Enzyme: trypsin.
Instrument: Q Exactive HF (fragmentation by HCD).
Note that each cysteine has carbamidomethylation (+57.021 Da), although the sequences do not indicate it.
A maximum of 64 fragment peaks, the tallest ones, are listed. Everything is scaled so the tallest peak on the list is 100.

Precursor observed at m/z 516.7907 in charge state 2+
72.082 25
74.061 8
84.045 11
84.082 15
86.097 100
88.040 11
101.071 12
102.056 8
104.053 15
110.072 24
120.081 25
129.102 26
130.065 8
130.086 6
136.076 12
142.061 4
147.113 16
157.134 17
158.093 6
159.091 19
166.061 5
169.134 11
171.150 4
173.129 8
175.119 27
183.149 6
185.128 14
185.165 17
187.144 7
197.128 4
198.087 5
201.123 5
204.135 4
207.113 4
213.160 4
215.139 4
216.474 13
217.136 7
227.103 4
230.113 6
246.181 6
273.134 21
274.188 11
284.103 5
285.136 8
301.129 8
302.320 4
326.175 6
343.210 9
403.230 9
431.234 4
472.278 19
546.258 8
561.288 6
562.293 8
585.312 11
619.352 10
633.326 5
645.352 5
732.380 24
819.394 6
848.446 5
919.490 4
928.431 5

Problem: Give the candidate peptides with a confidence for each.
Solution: LATQFPEVK
Confidence in the match: 0.99
Also possible: -

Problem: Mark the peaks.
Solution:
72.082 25 V immonium
74.061 8 T immonium
84.045 11 E-H2O immonium
84.082 15 K-NH3 immonium
86.097 100 L/I immonium
88.040 11 unassigned
101.071 12 Q immonium
102.056 8 E immonium
104.053 15 unassigned
110.072 24 unassigned
120.081 25 F immonium
129.102 26 y1-H2O
130.065 8 unassigned
130.086 6 y1-NH3
136.076 12 unassigned
142.061 4 unassigned
147.113 16 y1
157.134 17 a2
158.093 6 unassigned
159.091 19 unassigned
166.061 5 unassigned
169.134 11 unassigned
171.150 4 unassigned
173.129 8 unassigned
175.119 27 unassigned
183.149 6 unassigned
185.128 14 b2
185.165 17 unassigned
187.144 7 unassigned
197.128 4 unassigned
198.087 5 unassigned
201.123 5 unassigned
204.135 4 unassigned
207.113 4 unassigned
213.160 4 unassigned
215.139 4 unassigned
216.474 13 unassigned
217.136 7 unassigned
227.103 4 unassigned
230.113 6 unassigned
246.181 6 y2
273.134 21 unassigned
274.188 11 unassigned
284.103 5 unassigned
285.136 8 unassigned
301.129 8 unassigned
302.320 4 unassigned
326.175 6 unassigned
343.210 9 unassigned
403.230 9 unassigned
431.234 4 unassigned
472.278 19 y4
546.258 8 unassigned
561.288 6 unassigned
562.293 8 unassigned
585.312 11 unassigned
619.352 10 y5
633.326 5 unassigned
645.352 5 unassigned
732.380 24 unassigned
819.394 6 unassigned
848.446 5 y7
919.490 4 y8
928.431 5 unassigned